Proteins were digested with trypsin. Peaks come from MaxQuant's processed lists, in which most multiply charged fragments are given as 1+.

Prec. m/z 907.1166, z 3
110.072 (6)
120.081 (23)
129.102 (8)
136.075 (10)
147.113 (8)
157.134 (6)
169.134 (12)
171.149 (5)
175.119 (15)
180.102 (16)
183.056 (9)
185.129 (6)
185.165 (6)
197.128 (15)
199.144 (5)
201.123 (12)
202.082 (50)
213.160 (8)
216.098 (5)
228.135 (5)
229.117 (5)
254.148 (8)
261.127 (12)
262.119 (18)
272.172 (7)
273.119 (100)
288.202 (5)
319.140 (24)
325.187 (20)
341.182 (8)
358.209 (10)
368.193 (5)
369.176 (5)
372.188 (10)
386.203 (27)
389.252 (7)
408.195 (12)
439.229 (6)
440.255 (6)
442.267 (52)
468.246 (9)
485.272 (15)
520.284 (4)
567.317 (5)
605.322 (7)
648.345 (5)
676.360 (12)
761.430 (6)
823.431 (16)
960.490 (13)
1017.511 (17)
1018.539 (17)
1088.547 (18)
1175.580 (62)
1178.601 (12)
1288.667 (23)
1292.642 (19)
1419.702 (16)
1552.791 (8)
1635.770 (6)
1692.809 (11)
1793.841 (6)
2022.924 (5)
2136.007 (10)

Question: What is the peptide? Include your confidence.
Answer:
1. SNAIVVLDNTGSEMISAGHFASETIR (prob. 99%)

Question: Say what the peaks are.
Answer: 175.119 is y(1), 288.202 is y(2), 389.252 is y(3), 605.322 is y(5), 676.360 is y(6), 823.431 is y(7), 960.490 is y(8), 1017.511 is y(9), 1088.547 is y(10), 1175.580 is y(11), 1288.667 is y(12), 1419.702 is y(13), 1635.770 is y(15), 1692.809 is y(16), 1793.841 is y(17), 2022.924 is y(19), 2136.007 is y(20), 202.082 is b(2), 273.119 is b(3), 386.203 is b(4), 485.272 is b(5), 368.193 is b(4)-18, 369.176 is b(4)-17, 468.246 is b(5)-17, 567.317 is b(6)-17, 358.209 is a(4), 157.134 is internal AI-28, 171.149 is internal VV-28, 185.129 is internal AI, 185.165 is internal IV-28, 199.144 is internal VV, 201.123 is internal IS, 213.160 is internal IV, 216.098 is internal NT, 229.117 is internal LD, 110.072 is H immonium, 120.081 is F immonium

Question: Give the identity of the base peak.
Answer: It is b(3) at m/z 273.119: the first 3 residues (SNA), charge 1+.

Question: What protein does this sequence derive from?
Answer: Spectrin alpha chain isoform X1 (LOC118262349, A0A9R0DVP7, Spodoptera frugiperda), residues 100 to 125 (other genes whose proteins hold it: 1).

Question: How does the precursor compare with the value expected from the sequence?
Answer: theoretical_mz=907.1167; error=-0.1 ppm.

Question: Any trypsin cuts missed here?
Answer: The peptide contains none.